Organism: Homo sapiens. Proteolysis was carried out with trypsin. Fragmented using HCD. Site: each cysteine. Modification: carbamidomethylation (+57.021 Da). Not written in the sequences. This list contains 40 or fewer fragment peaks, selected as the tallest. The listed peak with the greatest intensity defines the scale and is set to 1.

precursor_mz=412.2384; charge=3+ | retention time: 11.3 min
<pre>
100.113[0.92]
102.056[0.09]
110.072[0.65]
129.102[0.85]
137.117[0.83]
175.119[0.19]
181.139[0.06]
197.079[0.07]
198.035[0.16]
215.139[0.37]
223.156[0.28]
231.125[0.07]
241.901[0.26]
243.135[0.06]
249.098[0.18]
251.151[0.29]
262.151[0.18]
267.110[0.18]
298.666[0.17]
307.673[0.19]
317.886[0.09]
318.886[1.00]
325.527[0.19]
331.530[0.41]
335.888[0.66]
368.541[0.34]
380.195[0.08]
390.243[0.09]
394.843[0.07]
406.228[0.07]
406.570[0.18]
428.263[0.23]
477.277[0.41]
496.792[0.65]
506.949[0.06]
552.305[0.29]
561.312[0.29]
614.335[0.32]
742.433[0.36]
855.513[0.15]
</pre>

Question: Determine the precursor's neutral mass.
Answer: Neutral mass = 3 × (m/z − 1.00728) = 1233.693 Da.

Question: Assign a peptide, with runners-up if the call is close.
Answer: IEHIKHSKSR
Match confidence: 99%

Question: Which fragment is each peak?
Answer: imm H 110.072 | y8++ 496.792 | y4+ 477.277 | y8+++ 331.530 | a2+ 215.139 | y6+ 742.433 | y5+ 614.335 | y9-H2O++ 552.305 | internal-HI 251.151 | y9++ 561.312 | internal-HI-CO 223.156 | y7++ 428.263 | y5++ 307.673 | y1+ 175.119 | internal-EH 267.110 | internal-EH-H2O 249.098 | y2+ 262.151 | y5-H2O++ 298.666 | y7+ 855.513 | imm E 102.056 | y3+ 390.243 | b3+ 380.195 | b2+ 243.135